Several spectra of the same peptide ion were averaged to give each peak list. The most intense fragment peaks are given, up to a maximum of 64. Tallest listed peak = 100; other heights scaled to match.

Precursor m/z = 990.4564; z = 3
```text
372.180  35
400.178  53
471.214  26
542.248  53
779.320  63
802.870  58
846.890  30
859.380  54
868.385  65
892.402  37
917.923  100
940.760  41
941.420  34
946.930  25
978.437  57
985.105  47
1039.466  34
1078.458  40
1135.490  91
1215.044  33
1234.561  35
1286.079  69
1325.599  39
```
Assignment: GDNIAASYYHSVSPTTAVGGELSHSFSTN
P(correct): 0.90
Modified residues: none
Chemical formula: C128H189N35O47
Theoretical neutral mass: 2968.3475 Da
Backbone bonds with an ion: 9 of 28
Fragment ions: [(917.923, "b18²⁺"), (1135.490, "y11"), (868.385, "b17²⁺"), (779.320, "y7"), (802.870, "y16²⁺"), (859.380, "b17-H2O²⁺"), (542.248, "b6"), (400.178, "b4"), (1078.458, "y10"), (892.402, "y8"), (1234.561, "y12"), (372.180, "a4"), (1039.466, "b21²⁺"), (471.214, "b5")]

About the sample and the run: The sample was prepared from Zea mays. The fragments were produced by CID.